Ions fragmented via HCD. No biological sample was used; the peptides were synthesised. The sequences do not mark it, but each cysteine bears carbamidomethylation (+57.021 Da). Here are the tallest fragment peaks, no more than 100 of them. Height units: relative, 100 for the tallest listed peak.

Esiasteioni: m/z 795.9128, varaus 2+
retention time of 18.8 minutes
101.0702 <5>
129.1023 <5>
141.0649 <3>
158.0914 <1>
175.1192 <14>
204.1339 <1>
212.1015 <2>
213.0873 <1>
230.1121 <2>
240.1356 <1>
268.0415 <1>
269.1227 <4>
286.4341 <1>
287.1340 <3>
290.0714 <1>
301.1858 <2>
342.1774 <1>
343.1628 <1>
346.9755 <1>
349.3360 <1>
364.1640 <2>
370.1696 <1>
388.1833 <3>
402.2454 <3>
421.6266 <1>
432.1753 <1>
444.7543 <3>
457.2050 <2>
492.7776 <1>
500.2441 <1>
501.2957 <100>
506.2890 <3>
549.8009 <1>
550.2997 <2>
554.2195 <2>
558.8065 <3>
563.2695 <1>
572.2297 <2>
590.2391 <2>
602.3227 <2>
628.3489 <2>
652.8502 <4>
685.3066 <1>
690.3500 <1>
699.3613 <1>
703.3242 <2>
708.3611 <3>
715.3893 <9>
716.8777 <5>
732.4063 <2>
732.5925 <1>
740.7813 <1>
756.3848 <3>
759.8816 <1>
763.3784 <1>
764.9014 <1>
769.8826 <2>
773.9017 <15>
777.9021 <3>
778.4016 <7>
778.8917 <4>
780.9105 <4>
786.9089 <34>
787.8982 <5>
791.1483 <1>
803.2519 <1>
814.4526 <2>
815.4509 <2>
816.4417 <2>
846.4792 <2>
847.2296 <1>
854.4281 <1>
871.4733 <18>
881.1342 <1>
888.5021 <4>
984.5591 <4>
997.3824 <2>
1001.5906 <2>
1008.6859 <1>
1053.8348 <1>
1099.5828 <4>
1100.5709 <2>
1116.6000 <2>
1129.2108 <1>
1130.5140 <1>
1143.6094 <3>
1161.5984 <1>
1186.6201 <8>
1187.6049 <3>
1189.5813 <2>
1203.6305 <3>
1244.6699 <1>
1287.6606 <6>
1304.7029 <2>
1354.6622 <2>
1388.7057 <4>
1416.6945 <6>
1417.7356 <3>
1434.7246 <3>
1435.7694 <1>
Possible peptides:
* GTQTSDIGVSSRQVR: 99%
Modified residues: none
Theoretical neutral mass: 1589.8121 Da
Share of listed intensity explained: 72%
Bonds covered: 9 of 14
Order not shown by the fragments: G1-T2, G8-V9, S10-R12, Q13-V14
Fragment assignments: 101.0702 = imm Q, 141.0649 = b2-H2O, 158.0914 = y1-NH3, 175.1192 = y1, 212.1015 = internal TQ-H2O, 230.1121 = internal TQ, 269.1227 = b3-H2O, 287.1340 = b3, 370.1696 = b4-H2O, 388.1833 = b4, 402.2454 = y3, 432.1753 = internal QTSD, 444.7543 = y8 2+, 457.2050 = b5-H2O, 492.7776 = y9-NH3 2+, 501.2957 = y9 2+, 549.8009 = y10-H2O 2+, 550.2997 = y10-NH3 2+, 558.8065 = y10 2+, 572.2297 = b6-H2O, 590.2391 = b6, 602.3227 = y11 2+, 628.3489 = y5-NH3, 652.8502 = y12 2+, 685.3066 = b7-H2O, 703.3242 = b7, 708.3611 = y13-NH3 2+, 715.3893 = y6-NH3, 716.8777 = y13 2+, 732.4063 = y6, 786.9089 = parent-H2O 2+, 814.4526 = y7-NH3, 815.4509 = y7-NH3 isotope, 871.4733 = y8-NH3, 888.5021 = y8, 984.5591 = y9-NH3, 1001.5906 = y9, 1099.5828 = y10-NH3, 1116.6000 = y10, 1186.6201 = y11-NH3, 1189.5813 = b12, 1203.6305 = y11, 1287.6606 = y12-NH3, 1304.7029 = y12, 1388.7057 = a14, 1416.6945 = b14